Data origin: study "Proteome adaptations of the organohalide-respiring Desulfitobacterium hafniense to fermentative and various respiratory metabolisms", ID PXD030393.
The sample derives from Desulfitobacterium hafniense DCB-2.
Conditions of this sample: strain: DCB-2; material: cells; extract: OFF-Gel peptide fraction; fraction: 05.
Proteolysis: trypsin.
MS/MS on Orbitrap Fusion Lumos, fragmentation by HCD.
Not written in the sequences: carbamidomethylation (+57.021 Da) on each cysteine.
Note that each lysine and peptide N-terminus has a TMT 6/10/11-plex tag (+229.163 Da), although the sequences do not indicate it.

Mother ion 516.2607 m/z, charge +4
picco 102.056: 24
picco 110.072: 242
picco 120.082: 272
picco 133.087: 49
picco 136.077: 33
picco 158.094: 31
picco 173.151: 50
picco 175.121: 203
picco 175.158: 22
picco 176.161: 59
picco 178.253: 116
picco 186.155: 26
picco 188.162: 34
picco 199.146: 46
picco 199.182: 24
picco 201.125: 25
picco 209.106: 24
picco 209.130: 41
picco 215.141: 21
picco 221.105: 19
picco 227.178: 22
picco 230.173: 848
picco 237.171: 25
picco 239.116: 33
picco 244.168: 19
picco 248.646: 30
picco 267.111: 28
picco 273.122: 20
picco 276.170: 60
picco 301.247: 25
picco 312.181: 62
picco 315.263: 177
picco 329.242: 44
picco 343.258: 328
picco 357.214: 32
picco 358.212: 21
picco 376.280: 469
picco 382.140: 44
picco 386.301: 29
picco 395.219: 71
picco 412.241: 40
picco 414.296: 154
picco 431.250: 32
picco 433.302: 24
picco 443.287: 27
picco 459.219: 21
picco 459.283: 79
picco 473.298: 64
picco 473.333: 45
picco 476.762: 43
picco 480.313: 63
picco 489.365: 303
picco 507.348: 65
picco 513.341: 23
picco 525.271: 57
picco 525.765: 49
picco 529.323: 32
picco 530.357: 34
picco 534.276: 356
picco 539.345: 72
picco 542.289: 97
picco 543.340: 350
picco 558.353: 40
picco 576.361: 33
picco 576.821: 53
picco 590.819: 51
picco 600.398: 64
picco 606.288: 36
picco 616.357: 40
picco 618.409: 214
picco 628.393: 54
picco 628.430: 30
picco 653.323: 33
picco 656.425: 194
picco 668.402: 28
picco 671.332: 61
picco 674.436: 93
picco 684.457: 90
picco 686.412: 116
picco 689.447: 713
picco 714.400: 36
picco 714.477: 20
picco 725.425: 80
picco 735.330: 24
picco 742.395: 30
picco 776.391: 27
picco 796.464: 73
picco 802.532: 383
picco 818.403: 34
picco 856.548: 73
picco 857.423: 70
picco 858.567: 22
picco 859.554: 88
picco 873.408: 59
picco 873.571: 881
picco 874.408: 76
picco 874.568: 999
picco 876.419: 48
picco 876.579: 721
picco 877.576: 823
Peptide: unassigned
Precursor neutral mass: 2061.014 Da